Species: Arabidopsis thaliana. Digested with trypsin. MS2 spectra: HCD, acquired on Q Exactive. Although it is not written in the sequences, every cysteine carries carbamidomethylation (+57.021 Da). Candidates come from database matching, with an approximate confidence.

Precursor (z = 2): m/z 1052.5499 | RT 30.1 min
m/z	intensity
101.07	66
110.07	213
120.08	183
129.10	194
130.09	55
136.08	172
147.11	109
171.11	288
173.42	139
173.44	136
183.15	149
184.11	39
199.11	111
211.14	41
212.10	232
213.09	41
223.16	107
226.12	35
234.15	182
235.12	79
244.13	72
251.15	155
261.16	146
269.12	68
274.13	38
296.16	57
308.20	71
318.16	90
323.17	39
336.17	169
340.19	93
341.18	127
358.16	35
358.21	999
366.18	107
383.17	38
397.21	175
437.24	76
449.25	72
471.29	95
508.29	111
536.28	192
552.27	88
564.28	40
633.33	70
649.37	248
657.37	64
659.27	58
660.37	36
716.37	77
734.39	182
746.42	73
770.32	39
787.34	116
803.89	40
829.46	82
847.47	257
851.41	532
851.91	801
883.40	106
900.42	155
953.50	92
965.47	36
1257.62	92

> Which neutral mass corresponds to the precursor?
Mass (neutral) 2103.085 Da, computed as (m/z − 1.00728) × 2.

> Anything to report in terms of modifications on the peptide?
None.

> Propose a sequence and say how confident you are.
TPHLDGLLPNGNFEQIPNK
Reliability: confident
Lower-ranked matches: nothing close

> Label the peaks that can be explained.
imm. Q at 101.07; imm. H at 110.07; imm. F at 120.08; y1-H2O at 129.10; y1-NH3 at 130.09; y1 at 147.11; a2 at 171.11; b2 at 199.11; y2-NH3 at 244.13; y2 at 261.16; internal-PNG at 269.12; b3-H2O at 318.16; b3 at 336.17; y3-NH3 at 341.18; y3 at 358.21; internal-HLD at 366.18; internal-PNGN at 383.17; b4 at 449.25; y4 at 471.29; a5 at 536.28; b5 at 564.28; internal-PHLDGL at 633.33; b7-H2O at 716.37; b7 at 734.39; b8-H2O at 829.46; b8 at 847.47; y17 2+ at 953.50; y11 at 1257.62

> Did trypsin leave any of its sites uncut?
It has none.

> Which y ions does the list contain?
y1, y2, y3, y4, y11 and y17.